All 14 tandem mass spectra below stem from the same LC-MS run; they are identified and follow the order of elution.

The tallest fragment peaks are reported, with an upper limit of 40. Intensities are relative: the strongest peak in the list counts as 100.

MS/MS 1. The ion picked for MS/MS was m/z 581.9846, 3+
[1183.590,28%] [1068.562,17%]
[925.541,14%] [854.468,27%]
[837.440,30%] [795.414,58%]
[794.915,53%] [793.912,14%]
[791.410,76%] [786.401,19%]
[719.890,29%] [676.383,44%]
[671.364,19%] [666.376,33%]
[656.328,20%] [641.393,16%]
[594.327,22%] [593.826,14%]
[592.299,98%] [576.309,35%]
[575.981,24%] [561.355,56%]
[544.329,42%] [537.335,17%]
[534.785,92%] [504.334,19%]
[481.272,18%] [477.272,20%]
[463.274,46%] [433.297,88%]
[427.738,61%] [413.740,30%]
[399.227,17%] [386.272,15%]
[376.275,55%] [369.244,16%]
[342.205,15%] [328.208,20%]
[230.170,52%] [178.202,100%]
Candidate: (+229.16)-RPAENGVDDQGK(+229.16)
Match probability: 99%
Alternatives: nothing close
Fragment annotation:
* 230.170 = cleaved tag
* 342.205 = b4++
* 376.275 = y1
* 386.272 = b1
* 399.227 = b5++
* 427.738 = b6++
* 433.297 = y2
* 477.272 = b7++
* 534.785 = b8++
* 537.335 = b3-NH3
* 544.329 = y3-NH3
* 561.355 = y3
* 575.981 = parent-H2O+++
* 576.309 = parent-NH3+++
* 592.299 = b9++
* 656.328 = b10++
* 666.376 = b4-NH3
* 676.383 = y4
* 791.410 = y5
* 837.440 = b6-NH3
* 854.468 = b6
* 1068.562 = b8
* 1183.590 = b9

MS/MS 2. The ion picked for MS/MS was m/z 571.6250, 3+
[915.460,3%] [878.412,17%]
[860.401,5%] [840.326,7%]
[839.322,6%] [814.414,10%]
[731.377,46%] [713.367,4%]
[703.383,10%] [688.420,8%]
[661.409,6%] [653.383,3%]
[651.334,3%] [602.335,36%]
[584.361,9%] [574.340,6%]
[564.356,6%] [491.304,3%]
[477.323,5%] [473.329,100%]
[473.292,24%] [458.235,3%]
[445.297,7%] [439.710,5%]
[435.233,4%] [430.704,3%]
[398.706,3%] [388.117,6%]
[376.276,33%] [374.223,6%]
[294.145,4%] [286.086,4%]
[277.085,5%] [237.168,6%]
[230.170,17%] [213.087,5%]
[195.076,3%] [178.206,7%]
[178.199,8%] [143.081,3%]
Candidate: (+229.16)-GSVEEM(+15.99)M(+15.99)SQPK(+229.16)
Match probability: 99%
Alternatives: nothing close
Fragment annotation:
* 230.170 = cleaved tag
* 237.168 = y2++
* 277.085 = int(EM(+15.99))
* 374.223 = b2
* 376.276 = y1
* 445.297 = a3
* 473.292 = b3
* 473.329 = y2
* 574.340 = a4
* 584.361 = y3-NH3
* 602.335 = b4
* 688.420 = y4
* 703.383 = a5
* 713.367 = b5-H2O
* 731.377 = b5
* 814.414 = b6-CH4SO
* 860.401 = b6-H2O
* 878.412 = b6

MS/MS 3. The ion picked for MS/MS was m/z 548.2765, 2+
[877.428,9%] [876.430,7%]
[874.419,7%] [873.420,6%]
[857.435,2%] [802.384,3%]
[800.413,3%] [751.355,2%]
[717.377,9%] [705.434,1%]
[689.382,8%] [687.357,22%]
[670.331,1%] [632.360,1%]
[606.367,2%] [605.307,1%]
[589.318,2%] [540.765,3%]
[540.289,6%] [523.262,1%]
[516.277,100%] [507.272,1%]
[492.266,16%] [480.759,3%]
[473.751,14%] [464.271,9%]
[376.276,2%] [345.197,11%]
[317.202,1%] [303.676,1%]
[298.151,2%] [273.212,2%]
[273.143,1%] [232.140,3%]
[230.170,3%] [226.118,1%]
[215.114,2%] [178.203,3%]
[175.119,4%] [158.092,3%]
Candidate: (+229.16)-DFPQM(+15.99)GR
Match probability: 99%
Alternatives: nothing close
Fragment annotation:
* 158.092 = y1-NH3
* 175.119 = y1
* 215.114 = y2-NH3
* 230.170 = cleaved tag
* 232.140 = y2
* 317.202 = a1
* 345.197 = b1
* 464.271 = a2
* 492.266 = b2
* 516.277 = parent-CH4SO++
* 540.289 = y5-CH4SO
* 589.318 = b3
* 687.357 = y6-CH4SO
* 689.382 = a4
* 717.377 = b4
* 751.355 = y6
* 800.413 = b5-CH4SO
* 857.435 = b6-CH4SO

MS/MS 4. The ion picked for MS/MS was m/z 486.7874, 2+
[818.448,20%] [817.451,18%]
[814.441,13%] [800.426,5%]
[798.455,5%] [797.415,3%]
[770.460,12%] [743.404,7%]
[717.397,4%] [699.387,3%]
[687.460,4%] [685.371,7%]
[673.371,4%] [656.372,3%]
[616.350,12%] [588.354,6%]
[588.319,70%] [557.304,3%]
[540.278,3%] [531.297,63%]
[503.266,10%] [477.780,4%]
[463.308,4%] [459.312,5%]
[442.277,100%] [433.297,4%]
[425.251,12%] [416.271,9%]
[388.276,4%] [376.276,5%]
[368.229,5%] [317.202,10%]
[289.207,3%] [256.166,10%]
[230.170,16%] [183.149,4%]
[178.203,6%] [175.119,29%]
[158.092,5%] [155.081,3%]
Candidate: (+229.16)-SVDGPIR
Match probability: 99%
Alternatives: nothing close
Fragment annotation:
* 155.081 = int(GP)
* 158.092 = y1-NH3
* 175.119 = y1
* 230.170 = cleaved tag
* 289.207 = a1
* 317.202 = b1
* 368.229 = y3-NH3
* 388.276 = a2
* 416.271 = b2
* 425.251 = y4-NH3
* 442.277 = y4
* 477.780 = parent-H2O++
* 531.297 = b3
* 540.278 = y5-NH3
* 557.304 = y5
* 588.319 = b4
* 656.372 = y6
* 685.371 = b5
* 770.460 = a6
* 798.455 = b6

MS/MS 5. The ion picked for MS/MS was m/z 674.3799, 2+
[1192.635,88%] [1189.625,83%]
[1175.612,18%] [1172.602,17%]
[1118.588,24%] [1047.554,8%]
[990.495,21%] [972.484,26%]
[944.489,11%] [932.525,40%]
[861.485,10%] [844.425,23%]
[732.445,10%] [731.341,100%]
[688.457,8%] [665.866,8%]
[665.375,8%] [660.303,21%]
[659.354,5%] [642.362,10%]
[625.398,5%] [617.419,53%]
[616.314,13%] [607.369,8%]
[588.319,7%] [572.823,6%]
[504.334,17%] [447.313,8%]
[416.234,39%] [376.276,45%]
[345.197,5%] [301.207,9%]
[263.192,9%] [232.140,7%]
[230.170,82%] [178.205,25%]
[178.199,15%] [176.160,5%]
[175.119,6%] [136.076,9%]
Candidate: (+229.16)-DAEDALQK(+229.16)
Match probability: 99%
Alternatives: nothing close
Fragment annotation:
* 230.170 = cleaved tag
* 345.197 = b1
* 376.276 = y1
* 416.234 = b2
* 504.334 = y2
* 617.419 = y3
* 660.303 = b4
* 665.375 = parent-H2O++
* 665.866 = parent-NH3++
* 688.457 = y4
* 731.341 = b5
* 844.425 = b6
* 932.525 = y6
* 944.489 = a7
* 972.484 = b7

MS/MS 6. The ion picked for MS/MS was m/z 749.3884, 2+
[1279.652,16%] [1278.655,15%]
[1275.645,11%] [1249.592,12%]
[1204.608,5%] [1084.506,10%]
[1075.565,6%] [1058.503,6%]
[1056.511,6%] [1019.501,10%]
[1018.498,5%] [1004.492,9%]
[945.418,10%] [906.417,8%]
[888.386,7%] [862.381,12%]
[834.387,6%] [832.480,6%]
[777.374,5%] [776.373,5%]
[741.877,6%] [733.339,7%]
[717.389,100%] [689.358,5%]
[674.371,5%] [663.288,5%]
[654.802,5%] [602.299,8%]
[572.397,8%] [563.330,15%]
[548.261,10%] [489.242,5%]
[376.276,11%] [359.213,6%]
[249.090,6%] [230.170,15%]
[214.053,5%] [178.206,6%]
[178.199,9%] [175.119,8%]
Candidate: (+229.16)-ENEMEM(+15.99)IK(+229.16)
Match probability: 90%
Alternatives: nothing close
Fragment annotation:
* 230.170 = cleaved tag
* 359.213 = b1
* 376.276 = y1
* 572.397 = y3-CH4SO
* 602.299 = b3
* 717.389 = parent-CH4SO++
* 733.339 = b4
* 832.480 = y5-CH4SO
* 834.387 = a5
* 862.381 = b5
* 945.418 = b6-CH4SO
* 1058.503 = b7-CH4SO
* 1075.565 = y7-CH4SO

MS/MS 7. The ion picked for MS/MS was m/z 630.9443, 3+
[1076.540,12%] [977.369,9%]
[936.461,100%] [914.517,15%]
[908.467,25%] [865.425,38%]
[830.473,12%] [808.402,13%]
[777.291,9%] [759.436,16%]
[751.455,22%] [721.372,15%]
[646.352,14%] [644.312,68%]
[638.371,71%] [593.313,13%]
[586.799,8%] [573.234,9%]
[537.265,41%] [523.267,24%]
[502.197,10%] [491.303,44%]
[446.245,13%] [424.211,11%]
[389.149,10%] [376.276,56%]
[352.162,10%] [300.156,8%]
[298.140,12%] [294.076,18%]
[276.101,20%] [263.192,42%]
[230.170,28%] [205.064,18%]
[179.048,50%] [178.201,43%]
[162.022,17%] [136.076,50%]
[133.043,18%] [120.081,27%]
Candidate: (+229.16)-DTFQSGAHVDFYDC(+57.02)
Match probability: 99%
Alternatives: nothing close
Fragment annotation:
* 120.081 = imm. F
* 133.043 = imm. C(cam)
* 136.076 = imm. Y
* 179.048 = y1
* 230.170 = cleaved tag
* 294.076 = y2
* 352.162 = int(HVD)
* 446.245 = b2
* 537.265 = b8++
* 586.799 = b9++
* 593.313 = b3
* 644.312 = b10++
* 721.372 = b4
* 808.402 = b5
* 865.425 = b6
* 908.467 = a7
* 936.461 = b7

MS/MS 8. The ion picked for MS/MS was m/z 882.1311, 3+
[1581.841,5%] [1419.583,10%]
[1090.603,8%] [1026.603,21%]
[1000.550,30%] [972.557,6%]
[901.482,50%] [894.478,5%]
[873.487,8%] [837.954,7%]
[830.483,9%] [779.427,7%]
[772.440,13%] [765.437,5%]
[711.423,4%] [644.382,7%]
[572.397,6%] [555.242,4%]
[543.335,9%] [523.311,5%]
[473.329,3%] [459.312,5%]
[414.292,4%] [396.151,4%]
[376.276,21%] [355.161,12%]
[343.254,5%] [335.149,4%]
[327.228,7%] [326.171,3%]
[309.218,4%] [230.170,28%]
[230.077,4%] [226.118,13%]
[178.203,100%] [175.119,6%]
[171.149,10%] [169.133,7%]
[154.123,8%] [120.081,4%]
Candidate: (+229.16)-LAETQEVPQEAEPVEELM(+15.99)K(+229.16)
Match probability: 99%
Alternatives: nothing close
Fragment annotation:
* 230.170 = cleaved tag
* 326.171 = int(EVP)
* 343.254 = b1
* 355.161 = int(PQE)
* 376.276 = y1
* 414.292 = b2
* 459.312 = y2-CH4SO
* 523.311 = y2
* 543.335 = b3
* 555.242 = int(PQEAE)
* 572.397 = y3-CH4SO
* 644.382 = b4
* 765.437 = y4
* 772.440 = b5
* 830.483 = y5-CH4SO
* 873.487 = a6
* 894.478 = y5
* 901.482 = b6
* 972.557 = a7
* 1000.550 = b7
* 1026.603 = y7-CH4SO
* 1090.603 = y7

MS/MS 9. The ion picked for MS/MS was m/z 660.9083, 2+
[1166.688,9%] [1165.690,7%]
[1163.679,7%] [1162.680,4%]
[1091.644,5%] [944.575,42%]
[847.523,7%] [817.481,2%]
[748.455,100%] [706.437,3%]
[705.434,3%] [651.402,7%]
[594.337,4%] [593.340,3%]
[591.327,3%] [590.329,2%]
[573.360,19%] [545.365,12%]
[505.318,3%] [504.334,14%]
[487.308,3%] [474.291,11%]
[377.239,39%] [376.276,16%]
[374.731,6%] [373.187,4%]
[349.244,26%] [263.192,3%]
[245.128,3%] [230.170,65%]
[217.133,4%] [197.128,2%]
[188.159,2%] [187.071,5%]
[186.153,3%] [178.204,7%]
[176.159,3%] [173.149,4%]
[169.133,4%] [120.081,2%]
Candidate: (+229.16)-FPVPFQK(+229.16)
Match probability: 99%
Alternatives: nothing close
Fragment annotation:
* 120.081 = imm. F
* 169.133 = int(PV-CO)
* 197.128 = int(PV)
* 217.133 = int(PF-CO)
* 230.170 = cleaved tag
* 245.128 = int(PF)
* 349.244 = a1
* 373.187 = int(PFQ)
* 374.731 = y4++
* 376.276 = y1
* 377.239 = b1
* 474.291 = b2
* 487.308 = y2-NH3
* 504.334 = y2
* 545.365 = a3
* 573.360 = b3
* 651.402 = y3
* 748.455 = y4
* 817.481 = b5
* 847.523 = y5
* 944.575 = y6

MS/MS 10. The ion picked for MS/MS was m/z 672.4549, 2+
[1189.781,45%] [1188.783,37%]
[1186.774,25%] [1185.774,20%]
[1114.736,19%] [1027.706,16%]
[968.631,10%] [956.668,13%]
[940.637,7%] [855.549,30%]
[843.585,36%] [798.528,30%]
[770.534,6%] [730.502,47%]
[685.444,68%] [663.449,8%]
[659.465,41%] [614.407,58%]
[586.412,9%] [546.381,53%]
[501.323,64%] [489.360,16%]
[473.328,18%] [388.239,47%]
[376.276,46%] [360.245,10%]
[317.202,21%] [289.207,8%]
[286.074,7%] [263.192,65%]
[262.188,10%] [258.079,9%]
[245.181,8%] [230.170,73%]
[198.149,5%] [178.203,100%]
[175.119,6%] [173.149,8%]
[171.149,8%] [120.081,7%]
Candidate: (+229.16)-SALLALGLK(+229.16)
Match probability: 99%
Alternatives: nothing close
Fragment annotation:
* 230.170 = cleaved tag
* 289.207 = a1
* 317.202 = b1
* 360.245 = a2
* 376.276 = y1
* 388.239 = b2
* 473.328 = a3
* 489.360 = y2
* 501.323 = b3
* 546.381 = y3
* 586.412 = a4
* 614.407 = b4
* 659.465 = y4
* 663.449 = parent-H2O++
* 685.444 = b5
* 730.502 = y5
* 770.534 = a6
* 798.528 = b6
* 843.585 = y6
* 855.549 = b7
* 940.637 = a8
* 956.668 = y7
* 968.631 = b8
* 1027.706 = y8

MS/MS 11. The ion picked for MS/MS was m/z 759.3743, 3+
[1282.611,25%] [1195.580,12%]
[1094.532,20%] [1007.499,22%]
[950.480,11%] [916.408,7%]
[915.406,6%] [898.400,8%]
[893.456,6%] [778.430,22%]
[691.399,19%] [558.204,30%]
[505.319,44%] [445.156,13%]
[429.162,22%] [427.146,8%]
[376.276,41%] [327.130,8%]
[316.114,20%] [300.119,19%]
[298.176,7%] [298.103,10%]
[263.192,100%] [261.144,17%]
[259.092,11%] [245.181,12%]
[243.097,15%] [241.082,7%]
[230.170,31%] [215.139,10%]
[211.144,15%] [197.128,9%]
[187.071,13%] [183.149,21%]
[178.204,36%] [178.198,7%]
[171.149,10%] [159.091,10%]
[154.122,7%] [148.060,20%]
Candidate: (+42.01)-AEGEELLPLSTSGGDSWEK(+229.16)
Match probability: 99%
Alternatives: nothing close
Fragment annotation:
* 159.091 = imm. W
* 183.149 = int(LP-CO)
* 187.071 = int(EG)
* 211.144 = int(LP)
* 230.170 = cleaved tag
* 241.082 = int(EE-H2O)
* 243.097 = b2
* 259.092 = int(EE)
* 298.103 = int(EGE-H2O)
* 298.176 = int(PLS)
* 300.119 = b3
* 316.114 = int(EGE)
* 376.276 = y1
* 429.162 = b4
* 445.156 = int(EGEE)
* 505.319 = y2
* 558.204 = b5
* 691.399 = y3
* 778.430 = y4
* 893.456 = y5
* 950.480 = y6
* 1007.499 = y7
* 1094.532 = y8
* 1195.580 = y9
* 1282.611 = y10

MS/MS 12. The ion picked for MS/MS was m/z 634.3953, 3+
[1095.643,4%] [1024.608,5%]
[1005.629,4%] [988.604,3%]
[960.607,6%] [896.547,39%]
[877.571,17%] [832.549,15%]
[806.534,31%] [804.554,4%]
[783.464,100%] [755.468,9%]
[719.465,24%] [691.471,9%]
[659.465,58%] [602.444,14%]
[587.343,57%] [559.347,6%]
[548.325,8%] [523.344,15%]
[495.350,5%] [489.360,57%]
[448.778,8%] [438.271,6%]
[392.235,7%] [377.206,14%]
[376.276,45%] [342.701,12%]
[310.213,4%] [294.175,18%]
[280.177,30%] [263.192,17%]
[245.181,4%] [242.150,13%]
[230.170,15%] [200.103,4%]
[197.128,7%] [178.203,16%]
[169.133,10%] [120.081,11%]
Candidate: (+229.16)-M(+15.99)PIPVIQAFGILK(+229.16)
Match probability: 99%
Alternatives: nothing close
Fragment annotation:
* 120.081 = imm. F
* 169.133 = int(PV-CO)
* 197.128 = int(PV)
* 200.103 = int(QA)
* 230.170 = cleaved tag
* 242.150 = int(IQ)
* 245.181 = y2++
* 310.213 = int(IPV)
* 376.276 = y1
* 377.206 = b1
* 438.271 = int(PVIQ)
* 489.360 = y2
* 523.344 = b3-CH4SO
* 559.347 = a3
* 587.343 = b3
* 602.444 = y3
* 659.465 = y4
* 719.465 = b5-CH4SO
* 755.468 = a5
* 783.464 = b5
* 806.534 = y5
* 832.549 = b6-CH4SO
* 877.571 = y6
* 896.547 = b6
* 960.607 = b7-CH4SO
* 988.604 = y7-NH3
* 1005.629 = y7
* 1024.608 = b7
* 1095.643 = b8

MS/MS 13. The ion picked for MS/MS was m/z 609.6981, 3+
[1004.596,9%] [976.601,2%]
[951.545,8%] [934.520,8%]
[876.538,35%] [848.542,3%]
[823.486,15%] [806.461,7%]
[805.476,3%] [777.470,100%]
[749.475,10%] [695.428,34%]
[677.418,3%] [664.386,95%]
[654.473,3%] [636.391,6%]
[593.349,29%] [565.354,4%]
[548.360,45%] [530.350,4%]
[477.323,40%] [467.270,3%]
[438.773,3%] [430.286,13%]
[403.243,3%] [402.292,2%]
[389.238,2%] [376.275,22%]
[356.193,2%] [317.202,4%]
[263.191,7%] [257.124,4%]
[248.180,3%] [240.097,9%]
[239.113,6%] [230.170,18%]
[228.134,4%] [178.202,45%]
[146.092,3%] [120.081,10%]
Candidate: (+229.16)-SLYALVQQFATK(+229.16)
Match probability: 99%
Alternatives: nothing close
Fragment annotation:
* 120.081 = imm. F
* 228.134 = int(VQ)
* 230.170 = cleaved tag
* 257.124 = int(QQ)
* 317.202 = b1
* 356.193 = int(VQQ)
* 376.275 = y1
* 402.292 = a2
* 403.243 = y5-H2O++
* 430.286 = b2
* 467.270 = y6-H2O++
* 477.323 = y2
* 530.350 = y3-H2O
* 548.360 = y3
* 565.354 = a3
* 593.349 = b3
* 636.391 = a4
* 664.386 = b4
* 677.418 = y4-H2O
* 695.428 = y4
* 749.475 = a5
* 777.470 = b5
* 805.476 = y5-H2O
* 806.461 = y5-NH3
* 823.486 = y5
* 848.542 = a6
* 876.538 = b6
* 934.520 = y6-NH3
* 951.545 = y6
* 976.601 = a7
* 1004.596 = b7

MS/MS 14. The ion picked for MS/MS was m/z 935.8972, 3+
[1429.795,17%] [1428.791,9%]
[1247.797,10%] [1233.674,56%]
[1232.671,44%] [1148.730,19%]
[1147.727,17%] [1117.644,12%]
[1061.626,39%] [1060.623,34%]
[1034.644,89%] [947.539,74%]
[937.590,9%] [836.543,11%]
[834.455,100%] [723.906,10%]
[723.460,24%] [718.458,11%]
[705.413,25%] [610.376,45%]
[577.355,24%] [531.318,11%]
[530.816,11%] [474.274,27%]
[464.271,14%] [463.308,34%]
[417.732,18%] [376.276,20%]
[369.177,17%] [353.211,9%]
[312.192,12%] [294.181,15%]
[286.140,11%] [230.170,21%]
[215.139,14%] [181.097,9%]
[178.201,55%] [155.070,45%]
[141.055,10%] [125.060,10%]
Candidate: (+229.16)-YALQELLGDITLVIPTLIFSK(+229.16)
Match probability: 99%
Alternatives: nothing close
Fragment annotation:
* 215.139 = int(IT)
* 230.170 = cleaved tag
* 286.140 = int(LGD)
* 294.181 = int(IPT-H2O)
* 312.192 = int(IPT)
* 376.276 = y1
* 463.308 = y2
* 464.271 = b2
* 577.355 = b3
* 610.376 = y3
* 705.413 = b4
* 723.460 = y4
* 834.455 = b5
* 836.543 = y5
* 937.590 = y6
* 947.539 = b6
* 1034.644 = y7
* 1060.623 = b7
* 1061.626 = b7 isotope
* 1117.644 = b8
* 1147.727 = y8
* 1148.730 = y8 isotope
* 1232.671 = b9
* 1233.674 = b9 isotope
* 1428.791 = b11-H2O

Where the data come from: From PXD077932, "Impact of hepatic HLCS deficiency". Source organism: Mus musculus. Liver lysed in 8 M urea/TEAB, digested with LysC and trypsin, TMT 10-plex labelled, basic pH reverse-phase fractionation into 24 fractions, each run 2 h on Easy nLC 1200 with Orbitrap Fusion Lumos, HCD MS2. Recorded for this sample: run type: fraction series; material: liver; genotype: Hlcs floxed; time: 24 h fasted; tmt mix: eGFP-injected control and iCre-injected Hlcs liver knockout; fraction: 23. Digestion enzyme: trypsin. Instrument: Orbitrap Fusion Lumos, HCD.